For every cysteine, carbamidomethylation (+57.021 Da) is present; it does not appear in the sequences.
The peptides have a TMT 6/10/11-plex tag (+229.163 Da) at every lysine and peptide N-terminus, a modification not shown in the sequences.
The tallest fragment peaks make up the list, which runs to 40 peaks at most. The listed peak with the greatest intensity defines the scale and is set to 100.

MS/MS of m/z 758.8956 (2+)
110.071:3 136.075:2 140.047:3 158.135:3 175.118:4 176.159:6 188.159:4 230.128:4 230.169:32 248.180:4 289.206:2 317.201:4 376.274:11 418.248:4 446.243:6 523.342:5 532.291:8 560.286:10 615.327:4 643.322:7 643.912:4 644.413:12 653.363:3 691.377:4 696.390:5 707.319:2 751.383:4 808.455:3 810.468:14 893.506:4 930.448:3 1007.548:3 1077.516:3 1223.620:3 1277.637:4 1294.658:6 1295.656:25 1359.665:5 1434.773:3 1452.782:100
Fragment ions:
mz,ion
376.274,y_1 +K
523.342,y_2 +F
810.468,y_4 +PW[+3.9949]
317.201,b_1 +S
446.243,b_2 +E
560.286,b_3 +N
707.319,b_4 +M[+15.9949]
696.390,y_3-NH3
893.506,y_5-CH4SO
1007.548,y_6-CH4SO
643.322,b_4-CH4SO
930.448,b_6-CH4SO
1077.516,b_7-CH4SO
289.206,a_1
418.248,a_2
532.291,a_3
230.169,intact tag
Suggested sequence: SENM[+15.9949]PW[+3.9949]FK
Est. probability: 90%
Alternatives: n/a
Monoisotopic mass: 1515.7797 Da
Mass error: -2.0 ppm
Bond coverage: 6 of 7
Observed mass: 1515.777 Da
Order not shown by the fragments: P5-W6

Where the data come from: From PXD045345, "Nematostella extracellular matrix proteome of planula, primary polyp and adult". The specimen is from Nematostella vectensis. Sample conditions: material: decellularized mesoglea (extracellular matrix). The digest was prepared with trypsin. Measured on Q Exactive.